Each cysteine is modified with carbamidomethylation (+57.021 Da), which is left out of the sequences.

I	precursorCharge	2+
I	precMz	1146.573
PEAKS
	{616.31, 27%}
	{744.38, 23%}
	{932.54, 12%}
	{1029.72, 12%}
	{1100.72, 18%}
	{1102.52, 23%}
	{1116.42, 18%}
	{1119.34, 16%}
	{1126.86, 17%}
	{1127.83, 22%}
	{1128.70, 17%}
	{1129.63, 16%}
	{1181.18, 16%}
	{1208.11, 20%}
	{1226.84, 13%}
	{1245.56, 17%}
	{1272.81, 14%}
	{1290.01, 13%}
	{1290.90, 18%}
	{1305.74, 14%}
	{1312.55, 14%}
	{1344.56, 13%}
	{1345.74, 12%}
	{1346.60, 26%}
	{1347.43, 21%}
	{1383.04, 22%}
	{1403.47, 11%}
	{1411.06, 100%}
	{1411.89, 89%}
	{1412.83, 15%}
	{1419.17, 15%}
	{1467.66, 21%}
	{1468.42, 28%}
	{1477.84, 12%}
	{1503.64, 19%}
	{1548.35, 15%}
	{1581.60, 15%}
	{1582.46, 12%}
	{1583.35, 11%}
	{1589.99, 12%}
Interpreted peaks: 616.31 (y5) | 744.38 (y6 +Q) | 1029.72 (y9 +DVA) | 1100.72 (y10 +A) | 932.54 (b8) | 1477.84 (b13) | 1245.56 (b11-H2O)
Assignment: [+43.0058]-M[+15.9949]LIAMVDVIFADVAQPDQTR, 25%; alternatively [+43.0058]-MLIAM[+15.9949]VDVIFADVAQPDQTR, 10%; alternatively anything else, 65%

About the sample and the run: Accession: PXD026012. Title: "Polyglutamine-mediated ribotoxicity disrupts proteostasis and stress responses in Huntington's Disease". Species in the dataset: Homo sapiens and Mus musculus. Experimental condition: method: CID, ion trap MS/MS peak list (MaxQuant). The proteins had been digested by trypsin. Fragment m/z values are accurate only to about 0.5.